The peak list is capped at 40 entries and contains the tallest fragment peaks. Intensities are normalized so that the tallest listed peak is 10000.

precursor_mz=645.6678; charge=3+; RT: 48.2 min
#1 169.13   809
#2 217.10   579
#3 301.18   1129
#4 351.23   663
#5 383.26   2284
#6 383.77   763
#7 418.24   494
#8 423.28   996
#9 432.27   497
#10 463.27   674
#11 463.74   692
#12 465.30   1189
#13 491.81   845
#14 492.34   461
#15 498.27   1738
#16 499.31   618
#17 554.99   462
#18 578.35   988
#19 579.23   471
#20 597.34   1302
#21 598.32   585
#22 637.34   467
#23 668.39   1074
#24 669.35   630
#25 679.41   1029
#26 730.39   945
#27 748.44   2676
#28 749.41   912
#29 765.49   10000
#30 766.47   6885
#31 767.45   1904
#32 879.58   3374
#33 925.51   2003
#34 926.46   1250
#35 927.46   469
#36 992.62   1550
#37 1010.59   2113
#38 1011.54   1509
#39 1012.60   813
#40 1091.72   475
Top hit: VDLHLTSPFC[+57.0215]PAVFGFK (confident, 99%)
Bonds covered: 9 of 16
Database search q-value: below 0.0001
From protein: MIP18 family-like domain-containing protein (Nmar_0262, A9A330)
Protein positions: 57-73
Measured neutral mass: 1933.982 Da
Residues whose order the peaks leave open: V1-H4, T6-P8, G15-K17
Ion assignments: y(3) = 351.23; y(7)++ = 383.26; b(8)-H2O++ = 423.28; b(8)++ = 432.27; y(8)++ = 463.27; b(4) = 465.30; y(4) = 498.27; y(4) iso1 = 499.31; b(5) = 578.35; b(5) iso1 = 579.23; y(5) = 597.34; y(5) iso1 = 598.32; y(6) = 668.39; b(6) or y(12)++ = 679.41; b(7)-H2O or y(7)-NH3 = 748.44; y(7) = 765.49; y(8) = 925.51; y(8) iso1 = 926.46; b(9)-H2O = 992.62; b(9) = 1010.59; b(9) iso1 = 1011.54

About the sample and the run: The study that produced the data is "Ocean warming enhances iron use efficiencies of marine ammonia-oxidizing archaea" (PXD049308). This sample is of Nitrosopumilus maritimus SCM1 origin. Sample details: strain: SCM1; material: whole cells; medium: trace metal clean medium with 1 mM ammonia. Protease for the digest: trypsin. Mass spectrometer used: Orbitrap Fusion. MS2 resolution: low (0.5 m/z tolerance).